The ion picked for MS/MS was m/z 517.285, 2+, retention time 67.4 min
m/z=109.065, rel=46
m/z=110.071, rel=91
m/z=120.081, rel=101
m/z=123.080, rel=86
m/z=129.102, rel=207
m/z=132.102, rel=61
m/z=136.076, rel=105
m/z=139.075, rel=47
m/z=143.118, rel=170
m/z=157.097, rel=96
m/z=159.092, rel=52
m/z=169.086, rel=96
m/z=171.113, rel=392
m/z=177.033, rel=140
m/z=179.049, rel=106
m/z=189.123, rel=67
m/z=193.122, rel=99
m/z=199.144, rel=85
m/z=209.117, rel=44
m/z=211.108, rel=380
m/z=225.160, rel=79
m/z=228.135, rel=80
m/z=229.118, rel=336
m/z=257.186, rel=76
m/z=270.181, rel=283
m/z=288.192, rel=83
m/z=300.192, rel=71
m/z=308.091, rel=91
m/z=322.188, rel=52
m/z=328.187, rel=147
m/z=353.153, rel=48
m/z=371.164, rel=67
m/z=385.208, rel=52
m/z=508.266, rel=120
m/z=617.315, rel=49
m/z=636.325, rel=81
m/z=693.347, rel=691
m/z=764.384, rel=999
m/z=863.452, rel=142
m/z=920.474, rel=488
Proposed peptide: LGVAGQWRF
Match confidence: very high, 99%
Modifications: none; Chemical formula: C49H72N14O11; Cleavages seen: 7 of 8; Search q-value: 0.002; Order not shown by the fragments: R8-F9
Matched peaks: Imm-F 120.081; internal GV-CO 129.102; a2+ 143.118; internal GV 157.097; Imm-W 159.092; b2+ 171.113; internal GVA 228.135; b3+ 270.181; y2+ 322.188; y3+ 508.266; y4+ 636.325; y5+ 693.347; y6+ 764.384; y7+ 863.452; y8+ 920.474

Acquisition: The sample originates from Mus musculus. Digestion: none; peptides measured without protease treatment. Fragmentation type: HCD.